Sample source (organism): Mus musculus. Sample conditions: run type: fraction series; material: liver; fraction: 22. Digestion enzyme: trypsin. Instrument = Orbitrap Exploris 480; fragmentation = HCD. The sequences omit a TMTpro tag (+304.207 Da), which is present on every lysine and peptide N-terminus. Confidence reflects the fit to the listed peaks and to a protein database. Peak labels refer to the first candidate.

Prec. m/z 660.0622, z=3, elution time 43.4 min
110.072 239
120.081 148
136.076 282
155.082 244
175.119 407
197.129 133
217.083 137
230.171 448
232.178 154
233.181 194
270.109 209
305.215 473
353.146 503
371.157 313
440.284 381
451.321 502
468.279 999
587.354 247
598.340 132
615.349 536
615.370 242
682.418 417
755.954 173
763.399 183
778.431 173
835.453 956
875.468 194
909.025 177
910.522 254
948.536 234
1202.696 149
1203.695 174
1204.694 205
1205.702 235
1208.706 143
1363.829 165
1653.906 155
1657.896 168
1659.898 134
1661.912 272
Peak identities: 120.081 = Imm-F, 136.076 = Imm-Y, 305.215 = cleaved tag, 440.284 = a1+, 451.321 = y1+, 468.279 = b1+, 587.354 = a2+, 615.349 = b2+, 682.418 = y6++, 755.954 = y7++, 875.468 = b4+, 1363.829 = y6+
Proposed peptide: YFPYYGKK
ID confidence: secure
Monoisotopic mass: 1977.1546 Da
Residues whose order the peaks leave open: P3-Y4, Y5-K7